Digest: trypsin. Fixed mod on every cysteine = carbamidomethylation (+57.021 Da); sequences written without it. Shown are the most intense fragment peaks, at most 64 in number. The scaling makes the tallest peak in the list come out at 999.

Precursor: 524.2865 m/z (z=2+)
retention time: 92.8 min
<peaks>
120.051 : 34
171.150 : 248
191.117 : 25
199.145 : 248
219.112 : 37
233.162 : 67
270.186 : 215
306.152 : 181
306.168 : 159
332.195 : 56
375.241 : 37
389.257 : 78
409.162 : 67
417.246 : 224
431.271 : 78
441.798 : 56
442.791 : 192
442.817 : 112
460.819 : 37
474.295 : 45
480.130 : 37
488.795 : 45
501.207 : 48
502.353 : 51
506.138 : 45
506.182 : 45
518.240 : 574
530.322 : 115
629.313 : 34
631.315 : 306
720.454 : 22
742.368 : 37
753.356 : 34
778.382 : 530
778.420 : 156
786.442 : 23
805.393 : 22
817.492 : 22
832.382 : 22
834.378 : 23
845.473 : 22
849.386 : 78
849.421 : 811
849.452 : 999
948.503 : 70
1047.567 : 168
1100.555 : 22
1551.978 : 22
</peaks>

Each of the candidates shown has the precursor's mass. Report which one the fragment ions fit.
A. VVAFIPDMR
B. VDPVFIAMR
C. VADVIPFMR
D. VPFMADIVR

The answer is VVAFIPDMR, option A.

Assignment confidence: very strong
Peak identities: 171.15 = a(2), 191.12 = internal AF-CO, 199.15 = b(2), 219.11 = internal AF, 270.19 = b(3), 332.20 = internal AFI, 389.26 = a(4), 417.25 = b(4), 501.21 = y(4)-NH3, 518.24 = y(4), 631.32 = y(5), 778.38 = y(6), 849.42 = y(7), 948.50 = y(8), 1047.57 = p